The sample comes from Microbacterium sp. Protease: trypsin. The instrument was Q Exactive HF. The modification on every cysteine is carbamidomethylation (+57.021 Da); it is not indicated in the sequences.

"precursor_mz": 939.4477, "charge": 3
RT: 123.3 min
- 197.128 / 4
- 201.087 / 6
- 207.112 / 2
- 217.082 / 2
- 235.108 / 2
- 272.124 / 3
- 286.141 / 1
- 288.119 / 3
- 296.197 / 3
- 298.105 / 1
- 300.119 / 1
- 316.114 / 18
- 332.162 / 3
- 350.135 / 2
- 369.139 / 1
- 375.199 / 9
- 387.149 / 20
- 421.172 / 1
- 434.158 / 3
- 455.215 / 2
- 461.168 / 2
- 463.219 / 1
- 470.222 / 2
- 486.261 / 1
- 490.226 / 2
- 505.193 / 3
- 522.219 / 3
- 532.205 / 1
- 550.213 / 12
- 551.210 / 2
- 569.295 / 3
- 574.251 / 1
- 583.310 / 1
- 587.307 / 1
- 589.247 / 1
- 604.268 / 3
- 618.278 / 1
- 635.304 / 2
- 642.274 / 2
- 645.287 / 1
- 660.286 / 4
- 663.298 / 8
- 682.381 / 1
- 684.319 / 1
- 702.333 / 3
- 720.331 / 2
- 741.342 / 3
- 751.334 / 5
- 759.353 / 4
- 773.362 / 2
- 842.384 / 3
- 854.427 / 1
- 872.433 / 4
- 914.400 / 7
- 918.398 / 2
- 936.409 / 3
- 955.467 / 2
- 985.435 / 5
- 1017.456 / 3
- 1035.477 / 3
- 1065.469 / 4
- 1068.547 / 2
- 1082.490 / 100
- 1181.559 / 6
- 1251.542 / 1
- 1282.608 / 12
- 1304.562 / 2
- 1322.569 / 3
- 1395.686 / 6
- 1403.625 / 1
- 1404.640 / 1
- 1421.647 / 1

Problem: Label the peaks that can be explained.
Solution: 375.199 -> y3 | 490.226 -> y4 | 604.268 -> y5 | 751.334 -> y6 | 914.400 -> y7 | 985.435 -> y8 | 1082.490 -> y9 | 1181.559 -> y10 | 1282.608 -> y11 | 1395.686 -> y12 | 316.114 -> b3 | 387.149 -> b4 | 550.213 -> b5 | 663.298 -> b6 | 720.331 -> b7 | 936.409 -> b9 | 1035.477 -> b10 | 1251.542 -> b12 | 1322.569 -> b13 | 1421.647 -> b14 | 1065.469 -> y9-NH3 | 298.105 -> b3-H2O | 369.139 -> b4-H2O | 532.205 -> b5-H2O | 645.287 -> b6-H2O | 918.398 -> b9-H2O | 1017.456 -> b10-H2O | 1304.562 -> b13-H2O | 1403.625 -> b14-H2O | 288.119 -> a3 | 522.219 -> a5 | 635.304 -> a6 | 197.128 -> VP internal | 201.087 -> AE internal | 207.112 -> AY-CO internal | 217.082 -> DT internal | 235.108 -> AY internal | 272.124 -> AEA internal | 286.141 -> LGD internal | 332.162 -> PAY internal | 1404.640 -> b14-H2O iso1

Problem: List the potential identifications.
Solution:
* DAEAYLGDTVTDAVITVPAYFNDAER, probability 99%

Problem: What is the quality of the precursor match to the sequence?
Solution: Expected m/z 939.4469; deviation +0.9 ppm.

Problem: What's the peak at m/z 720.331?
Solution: m/z 720.331: b7, the first 7 residues (DAEAYLG), charge 1+.

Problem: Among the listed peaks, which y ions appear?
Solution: y3, y4, y5, y6, y7, y8, y9, y10, y11 and y12.